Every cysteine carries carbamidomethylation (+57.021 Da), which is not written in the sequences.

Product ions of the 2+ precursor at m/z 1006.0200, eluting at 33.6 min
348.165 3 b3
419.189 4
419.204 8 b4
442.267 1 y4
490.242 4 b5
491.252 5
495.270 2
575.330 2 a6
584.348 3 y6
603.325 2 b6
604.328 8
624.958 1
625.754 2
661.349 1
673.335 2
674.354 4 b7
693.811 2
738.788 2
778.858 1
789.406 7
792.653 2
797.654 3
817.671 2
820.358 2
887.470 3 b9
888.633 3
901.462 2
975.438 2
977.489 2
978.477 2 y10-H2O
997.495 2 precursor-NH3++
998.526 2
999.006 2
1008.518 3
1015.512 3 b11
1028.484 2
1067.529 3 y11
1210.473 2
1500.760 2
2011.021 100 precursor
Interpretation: [-17.0265]-QVHAALANVGAPDAEAAPTPK
Match probability: 99%
Formula: C88H139N25O29 | Theoretical neutral mass: 2010.0171 Da | Error: +4.2 ppm | Protein: ROS/MUCR transcriptional regulator MucR2 (mucR2, A0A0H3C684) | Position in protein: 35-55 | Precursor neutral mass: 2010.025 Da | Order not shown by the fragments: Q1-H3, N8-V9, P12-E15, P18-K21

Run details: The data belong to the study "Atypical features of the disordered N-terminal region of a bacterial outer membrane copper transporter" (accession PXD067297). The sample was prepared from Caulobacter vibrioides NA1000. Experimental condition: strain: NA1000; medium: PYE. For digestion, trypsin was used. The mass spectrometer was timsTOF Pro.